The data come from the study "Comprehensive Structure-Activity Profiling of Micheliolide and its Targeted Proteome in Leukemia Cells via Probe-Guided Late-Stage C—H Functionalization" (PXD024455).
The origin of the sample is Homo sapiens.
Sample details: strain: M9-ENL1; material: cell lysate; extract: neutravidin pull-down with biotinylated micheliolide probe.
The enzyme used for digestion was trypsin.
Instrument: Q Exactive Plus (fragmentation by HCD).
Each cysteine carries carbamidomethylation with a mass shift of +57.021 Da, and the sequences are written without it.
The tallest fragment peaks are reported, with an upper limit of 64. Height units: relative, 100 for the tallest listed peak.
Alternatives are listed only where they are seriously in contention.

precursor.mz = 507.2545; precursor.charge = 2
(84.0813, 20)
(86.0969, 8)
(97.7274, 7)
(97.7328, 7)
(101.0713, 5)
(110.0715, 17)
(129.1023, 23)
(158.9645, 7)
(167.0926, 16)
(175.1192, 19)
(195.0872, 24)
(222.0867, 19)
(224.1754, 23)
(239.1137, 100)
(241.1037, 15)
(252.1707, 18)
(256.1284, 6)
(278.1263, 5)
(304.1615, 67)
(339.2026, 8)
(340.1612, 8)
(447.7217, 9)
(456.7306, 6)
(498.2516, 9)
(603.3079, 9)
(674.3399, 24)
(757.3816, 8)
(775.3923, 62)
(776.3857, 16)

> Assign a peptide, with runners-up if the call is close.
THTAAIDER
P(correct): 99%

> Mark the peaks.
239.1137 (b2), 304.1615 (y2), 775.3923 (y7), 674.3399 (y6), 175.1192 (y1), 110.0715 (immonium H), 603.3079 (y5), 498.2516 (prec-H2O(2+)), 447.7217 (y8-H2O(2+)), 340.1612 (b3), 86.0969 (immonium L/I), 757.3816 (y7-H2O), 456.7306 (y8(2+))

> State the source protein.
Serine/threonine-protein kinase Nek9 (NEK9, Q8TD19), residues 607 to 615.

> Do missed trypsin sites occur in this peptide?
Missed sites: 0.

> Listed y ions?
y1, y2, y5, y6, y7 and y8.

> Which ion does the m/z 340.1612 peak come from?
m/z 340.1612 = b3; the first 3 residues (THT), charge 1+.